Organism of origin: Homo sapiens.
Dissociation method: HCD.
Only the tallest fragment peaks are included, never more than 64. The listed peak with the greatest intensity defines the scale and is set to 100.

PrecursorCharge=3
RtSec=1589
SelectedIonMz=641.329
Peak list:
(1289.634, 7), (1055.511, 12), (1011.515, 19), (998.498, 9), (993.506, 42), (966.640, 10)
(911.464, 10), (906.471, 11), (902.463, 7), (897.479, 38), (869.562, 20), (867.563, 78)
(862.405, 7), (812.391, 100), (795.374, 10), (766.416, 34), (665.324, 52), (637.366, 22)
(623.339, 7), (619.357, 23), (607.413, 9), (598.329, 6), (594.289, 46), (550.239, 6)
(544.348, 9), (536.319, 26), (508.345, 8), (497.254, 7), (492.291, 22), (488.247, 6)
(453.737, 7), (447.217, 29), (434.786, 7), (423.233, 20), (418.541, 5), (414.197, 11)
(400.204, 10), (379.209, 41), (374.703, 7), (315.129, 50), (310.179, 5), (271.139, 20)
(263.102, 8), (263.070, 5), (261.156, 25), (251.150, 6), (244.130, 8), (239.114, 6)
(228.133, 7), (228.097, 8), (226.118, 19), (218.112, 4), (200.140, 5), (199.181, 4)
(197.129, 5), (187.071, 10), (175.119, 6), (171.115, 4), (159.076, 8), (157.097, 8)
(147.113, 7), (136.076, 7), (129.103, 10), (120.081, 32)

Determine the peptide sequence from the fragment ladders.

The precursor at m/z 641.329, charge 3+, has a neutral mass of 1920.965 Da.

Reading the y ions from the C-terminus, with water plus a proton (19.018) as the start:
y1 147.113: +128.095 = K
y2 261.156: +114.043 = N
y 447.217: +186.061 = a mass that would fit W, or A + D, or E + G
y 594.289: +147.072 = F
y 665.324: +71.035 = A
y 812.391: +147.067 = F
y 911.464: +99.073 = V
y 998.498: +87.034 = S
y 1055.511: +57.013 = G
From the last y ion to the whole peptide (MH+): 866.46 = unidentified residues

b-ion series, N-terminus onward, starting at 1.007 (a proton):
b2 239.114: +238.107 = a mass that would fit H + T
b4 423.233: +184.119 = a mass that would fit A + L/I
b5 536.319: +113.086 = L/I
b6 637.366: +101.047 = T
b7 766.416: +129.050 = E
b 1011.515: +245.099 = a mass that would fit M + N

The complement of y 1055.511 lies 101.05 from b 766.416: T

Sequence with mass gaps: <238.107><184.119>LTETGSVFAF<186.061>NK. Each L may be isoleucine.

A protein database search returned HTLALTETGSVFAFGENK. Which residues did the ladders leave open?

238.107: HT, 238.107 by calculation
184.119: LA, 184.121 by calculation
186.061: GE, 186.064 by calculation
Total: 1920.958 Da calculated, 1920.965 Da from the precursor.

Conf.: almost certain
Fragment matches: 812.391 is y7; 665.324 is y6; 594.289 is y5; 993.506 is b10-H2O; 766.416 is b7; 120.081 is imm(F); 447.217 is y4; 536.319 is b5; 261.156 is y2; 619.357 is b6-H2O; 637.366 is b6; 423.233 is b4; 1011.515 is b10; 1055.511 is y10; 906.471 is b9-H2O; 795.374 is y7-NH3; 187.071 is int GE; 911.464 is y8; 129.103 is y1-H2O; 998.498 is y9; 244.130 is y2-NH3; 159.076 is int TG; 497.254 is b10-H2O 2+; 147.113 is y1; 453.737 is b9-H2O 2+; 374.703 is b7-H2O 2+; 239.114 is b2; 310.179 is b6-H2O 2+